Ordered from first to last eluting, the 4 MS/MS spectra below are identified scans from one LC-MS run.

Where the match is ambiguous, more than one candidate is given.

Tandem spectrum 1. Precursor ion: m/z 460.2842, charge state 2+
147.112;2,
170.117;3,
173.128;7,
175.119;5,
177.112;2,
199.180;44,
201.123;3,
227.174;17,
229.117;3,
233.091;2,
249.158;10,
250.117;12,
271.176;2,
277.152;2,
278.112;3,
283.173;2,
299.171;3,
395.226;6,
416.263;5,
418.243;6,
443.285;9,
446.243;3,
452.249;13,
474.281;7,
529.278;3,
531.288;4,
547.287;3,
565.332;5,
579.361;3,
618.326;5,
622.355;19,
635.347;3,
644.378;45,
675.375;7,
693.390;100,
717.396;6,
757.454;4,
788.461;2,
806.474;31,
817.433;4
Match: ILAGLGFTK
Estimated probability: 99%
Elemental formula: C44H74N10O11
Precursor neutral mass: 918.554 Da
Residues whose order the peaks leave open: F7-T8
Identified fragments:
147.112  y1
199.180  a2
227.174  b2
283.173  y5++
299.171  int. AGLG
395.226  y3
452.249  y4
565.332  y5
622.355  y6
675.375  y7-H2O
693.390  y7
788.461  y8-H2O
806.474  y8

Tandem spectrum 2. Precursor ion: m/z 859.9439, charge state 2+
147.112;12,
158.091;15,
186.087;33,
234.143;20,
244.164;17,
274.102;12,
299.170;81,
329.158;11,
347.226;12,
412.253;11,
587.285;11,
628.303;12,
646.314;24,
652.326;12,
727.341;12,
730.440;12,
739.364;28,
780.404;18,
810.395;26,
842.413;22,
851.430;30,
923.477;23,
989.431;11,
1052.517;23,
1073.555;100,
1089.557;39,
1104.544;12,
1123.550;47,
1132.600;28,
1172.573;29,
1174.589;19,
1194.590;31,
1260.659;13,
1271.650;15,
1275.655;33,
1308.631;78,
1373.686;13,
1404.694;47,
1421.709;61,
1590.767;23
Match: KWETTPMDIAAQISK
Estimated probability: 99%
Elemental formula: C76H123N19O24S
Precursor neutral mass: 1717.873 Da
Residues whose order the peaks leave open: P6-D8, I9-A10, A11-Q12
Identified fragments:
147.112  y1
234.143  y2
347.226  y3
587.285  b10++
628.303  b5-H2O
646.314  b5
730.440  y7
851.430  prec-NH3++
989.431  b8
1073.555  y10
1275.655  y12
1404.694  y13
1590.767  y14

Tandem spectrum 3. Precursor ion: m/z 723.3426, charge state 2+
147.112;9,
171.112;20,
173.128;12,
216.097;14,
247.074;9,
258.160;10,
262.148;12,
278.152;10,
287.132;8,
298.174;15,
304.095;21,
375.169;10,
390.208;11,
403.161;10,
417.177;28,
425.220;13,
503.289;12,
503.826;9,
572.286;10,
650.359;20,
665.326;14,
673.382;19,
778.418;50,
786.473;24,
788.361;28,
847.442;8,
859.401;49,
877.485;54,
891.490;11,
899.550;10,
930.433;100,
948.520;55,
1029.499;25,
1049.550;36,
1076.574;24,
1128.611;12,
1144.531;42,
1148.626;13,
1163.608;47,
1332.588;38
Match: IGMDVAASEFFMK
Estimated probability: 99%
Elemental formula: C65H100N14O19S2
Precursor neutral mass: 1444.671 Da
Residues whose order the peaks leave open: S8-E9
Identified fragments:
147.112  y1
171.112  b2
247.074  int. MD
278.152  y2
304.095  int. GMD
403.161  int. GMDV
417.177  b4
425.220  y3
572.286  y4
788.361  y6
859.401  y7
930.433  y8
1029.499  y9
1144.531  y10
1332.588  y12
Looks chimeric with: LGISQAVQFLQSR, charge 2, m/z 723.91; its peaks: y2 262.148, y3 390.208, y4 503.289, y5 650.359, y6 778.418, y7 877.485, y8 948.520, y9 1076.574, y10 1163.608

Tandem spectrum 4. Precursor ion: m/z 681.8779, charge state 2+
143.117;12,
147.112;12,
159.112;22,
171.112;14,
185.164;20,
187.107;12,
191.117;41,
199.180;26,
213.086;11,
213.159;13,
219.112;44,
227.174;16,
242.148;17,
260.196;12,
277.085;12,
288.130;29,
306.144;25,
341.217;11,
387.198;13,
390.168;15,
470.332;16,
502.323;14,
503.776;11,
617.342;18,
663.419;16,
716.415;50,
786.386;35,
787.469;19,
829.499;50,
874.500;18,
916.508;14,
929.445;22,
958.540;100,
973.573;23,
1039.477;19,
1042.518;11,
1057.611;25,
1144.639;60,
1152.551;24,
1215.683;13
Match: FASVEIVDEIIK
Estimated probability: 99%
Elemental formula: C63H103N13O20
Precursor neutral mass: 1361.741 Da
Residues whose order the peaks leave open: E9-I10
Identified fragments:
147.112  y1
159.112  int. SV-CO
185.164  int. IV-CO
187.107  int. SV
191.117  a2
199.180  int. II-CO
213.159  int. IV
219.112  b2
227.174  int. II
260.196  y2
288.130  b3-H2O
306.144  b3
387.198  b4-H2O
502.323  y4
617.342  y5
716.415  y6
829.499  y7
958.540  y8
1057.611  y9
1144.639  y10
1215.683  y11

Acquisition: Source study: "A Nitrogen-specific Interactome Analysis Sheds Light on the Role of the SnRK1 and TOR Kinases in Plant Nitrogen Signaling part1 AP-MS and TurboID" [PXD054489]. The sample was taken from Arabidopsis thaliana. AP-MS: IgG magnetic bead purification of GSrhino baits, on-bead Trypsin/Lys-C digest. PL-MS: TurboID biotinylation, streptavidin enrichment under denaturing conditions, on-bead digest plus acid elution. Nano-LC on 50 cm µPAC C18 column, Q Exactive DDA top5, positive mode. Experimental condition: strain: PSB-D cell culture; material: cell suspension culture cells. Digestion protease: trypsin. Data acquired on Q Exactive.